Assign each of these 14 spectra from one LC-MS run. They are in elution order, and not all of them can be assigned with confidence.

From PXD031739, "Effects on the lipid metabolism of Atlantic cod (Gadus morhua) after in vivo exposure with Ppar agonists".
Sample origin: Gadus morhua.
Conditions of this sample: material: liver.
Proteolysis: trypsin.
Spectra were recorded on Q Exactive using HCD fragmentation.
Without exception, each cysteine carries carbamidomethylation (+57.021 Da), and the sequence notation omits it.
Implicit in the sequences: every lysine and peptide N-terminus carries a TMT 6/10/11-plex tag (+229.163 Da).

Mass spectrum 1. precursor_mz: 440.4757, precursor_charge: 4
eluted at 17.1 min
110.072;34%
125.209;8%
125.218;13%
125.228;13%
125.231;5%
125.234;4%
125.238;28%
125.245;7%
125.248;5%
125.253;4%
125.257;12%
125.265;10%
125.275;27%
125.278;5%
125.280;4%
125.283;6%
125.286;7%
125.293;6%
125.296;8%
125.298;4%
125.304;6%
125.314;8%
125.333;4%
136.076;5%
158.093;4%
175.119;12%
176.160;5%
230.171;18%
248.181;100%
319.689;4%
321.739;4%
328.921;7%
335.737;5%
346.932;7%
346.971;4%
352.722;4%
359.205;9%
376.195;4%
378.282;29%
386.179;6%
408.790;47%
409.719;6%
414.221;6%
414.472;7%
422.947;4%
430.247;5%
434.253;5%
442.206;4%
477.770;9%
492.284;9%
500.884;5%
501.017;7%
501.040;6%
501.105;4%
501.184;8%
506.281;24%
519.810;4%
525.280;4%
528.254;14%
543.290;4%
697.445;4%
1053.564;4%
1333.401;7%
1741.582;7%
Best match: unidentified

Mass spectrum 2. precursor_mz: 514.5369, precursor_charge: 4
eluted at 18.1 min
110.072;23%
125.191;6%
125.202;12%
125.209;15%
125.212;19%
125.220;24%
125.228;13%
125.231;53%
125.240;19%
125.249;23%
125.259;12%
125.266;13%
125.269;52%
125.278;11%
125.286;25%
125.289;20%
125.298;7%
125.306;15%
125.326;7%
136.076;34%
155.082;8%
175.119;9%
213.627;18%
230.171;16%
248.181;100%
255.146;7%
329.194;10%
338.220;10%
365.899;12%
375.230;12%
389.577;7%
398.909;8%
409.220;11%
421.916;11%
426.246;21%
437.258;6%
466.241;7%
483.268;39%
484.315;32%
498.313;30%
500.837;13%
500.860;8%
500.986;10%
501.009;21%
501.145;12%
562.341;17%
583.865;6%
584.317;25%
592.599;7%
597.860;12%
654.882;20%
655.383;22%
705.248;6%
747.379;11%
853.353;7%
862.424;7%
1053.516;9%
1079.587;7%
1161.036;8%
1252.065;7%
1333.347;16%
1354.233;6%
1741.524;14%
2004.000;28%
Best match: no peptide assigned

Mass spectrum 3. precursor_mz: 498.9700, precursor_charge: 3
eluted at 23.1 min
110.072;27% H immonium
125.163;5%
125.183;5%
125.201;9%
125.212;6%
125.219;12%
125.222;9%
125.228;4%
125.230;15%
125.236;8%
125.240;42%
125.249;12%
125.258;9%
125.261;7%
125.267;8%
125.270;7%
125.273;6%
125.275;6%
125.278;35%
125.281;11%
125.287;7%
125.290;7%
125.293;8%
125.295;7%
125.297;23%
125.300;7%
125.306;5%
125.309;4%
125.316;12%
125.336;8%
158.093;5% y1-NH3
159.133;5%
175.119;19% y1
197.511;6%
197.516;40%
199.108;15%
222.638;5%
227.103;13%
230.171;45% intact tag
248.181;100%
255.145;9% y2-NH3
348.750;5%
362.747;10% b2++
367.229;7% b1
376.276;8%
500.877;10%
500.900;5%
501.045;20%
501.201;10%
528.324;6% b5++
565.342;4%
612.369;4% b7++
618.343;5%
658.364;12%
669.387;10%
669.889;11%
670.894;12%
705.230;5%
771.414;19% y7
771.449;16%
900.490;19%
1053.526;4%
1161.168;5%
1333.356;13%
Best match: HKPFSPAPR - fairly confident, 90%
Modified residues: only the fixed ones
Elemental formula: C64[13C]8H113N17[15N]2O15
Organism: Gadus morhua

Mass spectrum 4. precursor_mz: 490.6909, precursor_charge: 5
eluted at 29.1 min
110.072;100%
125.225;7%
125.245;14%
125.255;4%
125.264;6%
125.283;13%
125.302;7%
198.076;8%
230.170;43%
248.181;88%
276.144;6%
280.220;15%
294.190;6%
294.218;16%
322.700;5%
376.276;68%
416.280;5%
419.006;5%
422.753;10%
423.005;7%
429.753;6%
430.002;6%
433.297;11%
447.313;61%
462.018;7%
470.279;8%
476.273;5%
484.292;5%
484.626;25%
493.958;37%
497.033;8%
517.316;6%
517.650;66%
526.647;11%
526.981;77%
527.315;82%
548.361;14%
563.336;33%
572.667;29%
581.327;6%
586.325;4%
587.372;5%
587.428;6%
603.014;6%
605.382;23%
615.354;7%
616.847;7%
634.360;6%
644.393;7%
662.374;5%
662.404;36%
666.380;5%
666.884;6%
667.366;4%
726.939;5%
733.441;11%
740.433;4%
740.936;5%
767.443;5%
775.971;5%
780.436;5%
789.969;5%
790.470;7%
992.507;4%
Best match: no confident match

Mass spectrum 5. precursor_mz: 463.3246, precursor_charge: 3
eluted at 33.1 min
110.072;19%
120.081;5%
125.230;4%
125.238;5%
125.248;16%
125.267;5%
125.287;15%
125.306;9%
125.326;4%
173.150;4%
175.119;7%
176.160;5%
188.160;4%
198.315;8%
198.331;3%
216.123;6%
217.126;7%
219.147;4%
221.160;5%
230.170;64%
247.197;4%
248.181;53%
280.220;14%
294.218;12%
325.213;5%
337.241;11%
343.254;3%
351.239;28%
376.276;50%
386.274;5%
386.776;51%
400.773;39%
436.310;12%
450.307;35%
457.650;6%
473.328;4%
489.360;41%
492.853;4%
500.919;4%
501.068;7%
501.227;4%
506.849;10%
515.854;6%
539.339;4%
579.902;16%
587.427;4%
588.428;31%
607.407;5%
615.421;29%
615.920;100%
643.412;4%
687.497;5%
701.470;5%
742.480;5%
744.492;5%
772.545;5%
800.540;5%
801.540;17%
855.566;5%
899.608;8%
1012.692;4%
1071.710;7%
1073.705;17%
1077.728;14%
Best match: unidentified

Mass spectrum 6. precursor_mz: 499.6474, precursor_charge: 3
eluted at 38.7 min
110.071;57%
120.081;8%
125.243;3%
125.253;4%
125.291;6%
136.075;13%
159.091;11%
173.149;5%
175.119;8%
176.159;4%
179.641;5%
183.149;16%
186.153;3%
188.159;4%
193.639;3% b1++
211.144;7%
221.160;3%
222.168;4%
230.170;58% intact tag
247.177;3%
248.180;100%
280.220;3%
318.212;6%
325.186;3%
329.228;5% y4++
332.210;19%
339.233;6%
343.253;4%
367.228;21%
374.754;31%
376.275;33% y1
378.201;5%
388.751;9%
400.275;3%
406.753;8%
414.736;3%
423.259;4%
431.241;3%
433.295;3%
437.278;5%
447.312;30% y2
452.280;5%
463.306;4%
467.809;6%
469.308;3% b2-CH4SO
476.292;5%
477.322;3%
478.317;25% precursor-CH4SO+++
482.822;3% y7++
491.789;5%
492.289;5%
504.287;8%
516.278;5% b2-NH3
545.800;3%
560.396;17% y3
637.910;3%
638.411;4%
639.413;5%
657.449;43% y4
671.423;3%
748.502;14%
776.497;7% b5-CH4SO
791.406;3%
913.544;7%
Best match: RM[+15.9949]PPIPLAK - fairly confident, 90%
Modified residues: oxidation on M2
Elemental formula: C63[13C]8H123N15[15N]2O15S
Organism: Gadus morhua

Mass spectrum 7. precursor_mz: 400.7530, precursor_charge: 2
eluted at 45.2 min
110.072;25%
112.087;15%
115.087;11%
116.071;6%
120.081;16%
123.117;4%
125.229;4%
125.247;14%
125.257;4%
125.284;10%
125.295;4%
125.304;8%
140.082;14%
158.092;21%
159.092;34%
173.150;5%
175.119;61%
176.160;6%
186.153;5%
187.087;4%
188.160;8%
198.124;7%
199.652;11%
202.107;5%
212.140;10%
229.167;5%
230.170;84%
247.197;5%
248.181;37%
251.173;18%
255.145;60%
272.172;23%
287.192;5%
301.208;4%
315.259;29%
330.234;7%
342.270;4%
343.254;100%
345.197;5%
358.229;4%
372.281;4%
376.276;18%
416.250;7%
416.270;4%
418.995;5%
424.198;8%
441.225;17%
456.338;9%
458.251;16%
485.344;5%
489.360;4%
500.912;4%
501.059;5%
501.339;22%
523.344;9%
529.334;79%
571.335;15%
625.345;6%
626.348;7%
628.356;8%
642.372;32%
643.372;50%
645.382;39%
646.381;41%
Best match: unassigned

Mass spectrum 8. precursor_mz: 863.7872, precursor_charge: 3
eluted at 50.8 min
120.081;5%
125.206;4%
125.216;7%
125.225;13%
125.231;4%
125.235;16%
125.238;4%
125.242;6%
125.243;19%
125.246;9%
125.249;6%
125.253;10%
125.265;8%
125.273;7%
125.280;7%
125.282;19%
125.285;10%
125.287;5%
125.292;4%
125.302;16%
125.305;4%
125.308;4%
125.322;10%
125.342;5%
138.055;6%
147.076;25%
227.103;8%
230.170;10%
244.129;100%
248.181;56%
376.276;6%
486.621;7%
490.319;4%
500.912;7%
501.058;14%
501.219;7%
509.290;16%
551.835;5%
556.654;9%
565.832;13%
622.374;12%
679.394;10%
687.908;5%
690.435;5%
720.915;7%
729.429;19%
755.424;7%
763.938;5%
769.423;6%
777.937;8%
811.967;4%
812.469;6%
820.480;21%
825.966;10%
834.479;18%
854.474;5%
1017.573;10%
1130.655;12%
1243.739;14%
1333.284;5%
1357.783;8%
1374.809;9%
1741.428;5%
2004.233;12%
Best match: no confident match

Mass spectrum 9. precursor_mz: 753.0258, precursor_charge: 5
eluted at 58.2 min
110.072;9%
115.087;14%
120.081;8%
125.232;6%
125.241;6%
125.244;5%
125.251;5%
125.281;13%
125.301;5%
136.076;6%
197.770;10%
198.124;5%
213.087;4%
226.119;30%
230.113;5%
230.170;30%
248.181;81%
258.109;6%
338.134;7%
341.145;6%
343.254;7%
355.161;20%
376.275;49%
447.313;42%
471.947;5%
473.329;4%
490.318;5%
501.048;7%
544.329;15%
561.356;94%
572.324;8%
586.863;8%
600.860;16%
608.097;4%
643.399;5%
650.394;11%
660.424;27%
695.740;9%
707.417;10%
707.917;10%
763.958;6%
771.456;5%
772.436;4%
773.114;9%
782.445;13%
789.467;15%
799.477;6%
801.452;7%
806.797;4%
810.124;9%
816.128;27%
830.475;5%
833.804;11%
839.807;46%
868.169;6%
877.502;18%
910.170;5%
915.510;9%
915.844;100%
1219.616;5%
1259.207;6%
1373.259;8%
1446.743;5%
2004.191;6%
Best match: no reliable match

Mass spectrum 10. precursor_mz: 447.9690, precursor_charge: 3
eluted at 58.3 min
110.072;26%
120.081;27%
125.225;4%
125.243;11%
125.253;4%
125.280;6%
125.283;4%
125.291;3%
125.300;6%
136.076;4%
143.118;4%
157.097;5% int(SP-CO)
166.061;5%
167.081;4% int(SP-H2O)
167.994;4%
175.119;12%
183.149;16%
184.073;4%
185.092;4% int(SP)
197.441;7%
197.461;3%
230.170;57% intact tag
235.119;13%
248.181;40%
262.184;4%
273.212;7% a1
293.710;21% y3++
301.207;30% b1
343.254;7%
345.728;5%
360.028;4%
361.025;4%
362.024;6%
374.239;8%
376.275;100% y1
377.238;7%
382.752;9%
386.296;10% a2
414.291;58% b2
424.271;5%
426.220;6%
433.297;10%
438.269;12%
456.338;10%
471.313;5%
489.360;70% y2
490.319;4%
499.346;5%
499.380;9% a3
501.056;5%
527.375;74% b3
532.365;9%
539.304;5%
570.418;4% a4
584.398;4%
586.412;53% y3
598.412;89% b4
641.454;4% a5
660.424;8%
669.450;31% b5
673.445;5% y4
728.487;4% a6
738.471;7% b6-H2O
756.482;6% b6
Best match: ALIAASPLK - confident, 99%
Modified residues: only the fixed ones
Elemental formula: C57[13C]8H114N12[15N]2O15
Organism: Gadus morhua

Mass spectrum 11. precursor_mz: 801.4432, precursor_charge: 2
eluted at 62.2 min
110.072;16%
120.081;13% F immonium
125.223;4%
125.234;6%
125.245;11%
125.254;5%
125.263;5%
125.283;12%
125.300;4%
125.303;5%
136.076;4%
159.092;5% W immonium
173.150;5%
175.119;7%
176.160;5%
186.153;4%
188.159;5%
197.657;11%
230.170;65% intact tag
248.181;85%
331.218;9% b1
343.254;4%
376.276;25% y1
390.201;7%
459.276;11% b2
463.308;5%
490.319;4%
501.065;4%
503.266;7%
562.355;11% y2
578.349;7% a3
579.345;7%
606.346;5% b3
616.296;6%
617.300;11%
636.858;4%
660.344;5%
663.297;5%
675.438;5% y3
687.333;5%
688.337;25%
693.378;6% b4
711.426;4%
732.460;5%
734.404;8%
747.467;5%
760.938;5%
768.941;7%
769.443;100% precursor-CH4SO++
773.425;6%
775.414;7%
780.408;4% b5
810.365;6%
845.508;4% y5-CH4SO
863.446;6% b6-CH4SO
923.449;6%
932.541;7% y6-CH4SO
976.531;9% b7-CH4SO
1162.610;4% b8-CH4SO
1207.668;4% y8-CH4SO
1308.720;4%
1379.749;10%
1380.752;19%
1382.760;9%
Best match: TQFSSM[+15.9949]LWK - fairly confident, 90%
Modified residues: oxidation on M6
Elemental formula: C68[13C]8H118N14[15N]2O19S
Organism: Gadus morhua

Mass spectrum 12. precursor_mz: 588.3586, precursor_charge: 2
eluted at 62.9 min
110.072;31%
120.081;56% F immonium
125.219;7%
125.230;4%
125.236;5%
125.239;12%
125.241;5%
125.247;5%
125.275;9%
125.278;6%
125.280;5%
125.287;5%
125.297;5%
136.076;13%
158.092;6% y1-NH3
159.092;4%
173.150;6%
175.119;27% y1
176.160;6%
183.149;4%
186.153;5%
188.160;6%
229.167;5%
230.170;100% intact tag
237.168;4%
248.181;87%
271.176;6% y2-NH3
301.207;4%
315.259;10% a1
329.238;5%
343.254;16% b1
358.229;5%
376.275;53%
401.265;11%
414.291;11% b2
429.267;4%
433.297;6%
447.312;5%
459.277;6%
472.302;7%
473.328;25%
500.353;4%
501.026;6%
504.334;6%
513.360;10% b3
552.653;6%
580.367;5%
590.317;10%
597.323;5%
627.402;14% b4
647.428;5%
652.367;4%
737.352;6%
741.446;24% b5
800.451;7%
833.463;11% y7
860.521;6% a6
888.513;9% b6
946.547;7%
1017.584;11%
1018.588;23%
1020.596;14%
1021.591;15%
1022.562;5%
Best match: LAVNNFLR - fairly confident, 90%
Modified residues: only the fixed ones
Elemental formula: C51[13C]4H91N14[15N]O13
Organism: Gadus morhua

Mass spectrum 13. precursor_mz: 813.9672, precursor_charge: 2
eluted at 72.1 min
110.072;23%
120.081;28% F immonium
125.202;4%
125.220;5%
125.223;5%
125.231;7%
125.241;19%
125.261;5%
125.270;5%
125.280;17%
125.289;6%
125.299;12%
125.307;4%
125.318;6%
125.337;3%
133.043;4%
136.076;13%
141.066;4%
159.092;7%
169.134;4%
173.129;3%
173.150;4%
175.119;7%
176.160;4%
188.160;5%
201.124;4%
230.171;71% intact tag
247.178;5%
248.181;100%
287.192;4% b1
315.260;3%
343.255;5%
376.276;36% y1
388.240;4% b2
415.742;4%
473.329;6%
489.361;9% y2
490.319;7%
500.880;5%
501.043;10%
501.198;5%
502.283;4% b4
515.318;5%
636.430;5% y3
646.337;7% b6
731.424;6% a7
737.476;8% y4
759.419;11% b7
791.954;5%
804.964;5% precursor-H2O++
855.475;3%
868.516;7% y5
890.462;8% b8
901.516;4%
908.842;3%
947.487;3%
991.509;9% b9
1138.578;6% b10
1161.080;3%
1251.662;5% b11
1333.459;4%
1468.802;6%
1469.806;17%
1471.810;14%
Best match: GTGGSGIMTFLK - confident, 99%
Modified residues: only the fixed ones
Elemental formula: C67[13C]8H125N15[15N]2O20S
Organism: Gadus morhua

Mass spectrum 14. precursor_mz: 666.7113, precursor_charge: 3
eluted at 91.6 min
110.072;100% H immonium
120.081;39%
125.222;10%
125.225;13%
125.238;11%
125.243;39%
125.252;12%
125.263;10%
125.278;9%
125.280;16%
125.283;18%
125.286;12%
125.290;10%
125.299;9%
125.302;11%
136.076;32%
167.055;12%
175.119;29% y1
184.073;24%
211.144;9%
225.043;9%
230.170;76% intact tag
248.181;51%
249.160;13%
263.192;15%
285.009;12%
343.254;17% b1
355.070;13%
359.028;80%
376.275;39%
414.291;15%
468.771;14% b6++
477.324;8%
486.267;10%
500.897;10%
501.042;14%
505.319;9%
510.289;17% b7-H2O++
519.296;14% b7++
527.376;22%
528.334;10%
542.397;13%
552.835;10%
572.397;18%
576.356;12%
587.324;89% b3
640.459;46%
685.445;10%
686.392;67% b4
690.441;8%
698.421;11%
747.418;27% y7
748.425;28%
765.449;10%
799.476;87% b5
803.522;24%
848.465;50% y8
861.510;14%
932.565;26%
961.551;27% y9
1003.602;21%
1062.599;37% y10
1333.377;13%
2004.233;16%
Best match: IEDVLHTLTGAMSLLR - confident, 98%
Modified residues: only the fixed ones
Elemental formula: C85[13C]4H153N22[15N]O26S